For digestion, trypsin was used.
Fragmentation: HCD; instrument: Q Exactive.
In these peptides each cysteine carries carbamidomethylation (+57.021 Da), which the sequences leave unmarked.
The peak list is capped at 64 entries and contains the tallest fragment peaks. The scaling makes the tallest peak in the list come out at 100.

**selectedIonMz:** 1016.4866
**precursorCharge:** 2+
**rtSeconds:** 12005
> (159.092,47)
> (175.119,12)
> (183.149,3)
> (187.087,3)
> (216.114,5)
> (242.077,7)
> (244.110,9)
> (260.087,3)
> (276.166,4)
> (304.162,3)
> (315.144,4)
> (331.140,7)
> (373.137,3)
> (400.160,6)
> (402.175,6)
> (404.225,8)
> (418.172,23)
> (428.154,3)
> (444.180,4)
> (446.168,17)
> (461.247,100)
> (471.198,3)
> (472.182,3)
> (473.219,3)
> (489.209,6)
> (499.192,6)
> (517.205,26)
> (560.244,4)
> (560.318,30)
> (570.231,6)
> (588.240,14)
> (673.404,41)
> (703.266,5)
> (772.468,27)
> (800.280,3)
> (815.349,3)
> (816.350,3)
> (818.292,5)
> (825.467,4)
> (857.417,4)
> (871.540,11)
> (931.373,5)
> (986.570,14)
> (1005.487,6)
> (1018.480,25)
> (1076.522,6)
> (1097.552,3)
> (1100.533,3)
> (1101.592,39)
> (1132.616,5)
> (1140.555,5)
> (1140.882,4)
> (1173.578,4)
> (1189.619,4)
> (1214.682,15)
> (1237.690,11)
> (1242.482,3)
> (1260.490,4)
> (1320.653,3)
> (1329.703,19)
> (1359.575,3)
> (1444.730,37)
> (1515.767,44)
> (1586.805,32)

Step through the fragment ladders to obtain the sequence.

Precursor (2+) at m/z 1016.4866: neutral mass 2030.959 Da.

Take water plus a proton (19.018) as the start and read the y series from the C-terminus:
y1 175.119: +156.101 = R
y2 276.166: +101.047 = T
y(n) 404.225: +128.059 = a gap (could be Q, or A + G, in either order)
y(n) 461.247: +57.022 = G
y(n) 560.318: +99.071 = V
y(n) 673.404: +113.086 = L/I
y(n) 772.468: +99.064 = V
y(n) 871.540: +99.072 = V
y(n) 986.570: +115.030 = D
y(n) 1101.592: +115.022 = D
y(n) 1214.682: +113.090 = L/I
y(n) 1329.703: +115.021 = D
y(n) 1444.730: +115.027 = D
y(n) 1515.767: +71.037 = A
y(n) 1586.805: +71.038 = A
Last y ion to whole peptide (MH+): 445.16 = residues not identified by this step

Take a proton (1.007) as the start and read the b series from the N-terminus:
b(n) 260.087: +259.080 = a gap (could be C(+57.02) + V, or M + Q, in either order)
b(n) 446.168: +186.081 = W
b(n) 517.205: +71.037 = A
b(n) 588.240: +71.035 = A
b(n) 703.266: +115.026 = D
b(n) 818.292: +115.026 = D
b(n) 931.373: +113.081 = L/I
b(n) 1260.490: +329.117 = residues not identified by this step
b(n) 1359.575: +99.085 = V

The steps fix <gap 259.080>WAADDLDDVVLVG<gap 128.059>TR, where a mass stands for residues that they leave open. Leu and Ile weigh the same, so both are written L.

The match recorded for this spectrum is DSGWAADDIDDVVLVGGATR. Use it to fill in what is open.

The gap of 259.080 is DSG, calculated 259.080.
The gap of 128.059 is GA, calculated 128.059.
Peptide mass: 2030.955 Da (calculated).

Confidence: confident
Identified fragments:
mz,ion
159.092,imm(W)
175.119,y1
216.114,int GW-CO
242.077,b3-H2O
244.110,int GW
260.087,b3
276.166,y2
315.144,int GWA
331.140,int SGW
373.137,int AADD
402.175,int SGWA
404.225,y4
418.172,a4
428.154,b4-H2O
446.168,b4
461.247,y5
489.209,a5
499.192,b5-H2O
517.205,b5
560.244,a6
560.318,y6
570.231,b6-H2O
588.240,b6
673.404,y7
703.266,b7
772.468,y8
800.280,b8-H2O
818.292,b8
871.540,y9
931.373,b9
986.570,y10
1101.592,y11
1214.682,y12
1242.482,b12-H2O
1260.490,b12
1329.703,y13
1359.575,b13
1444.730,y14
1515.767,y15
1586.805,y16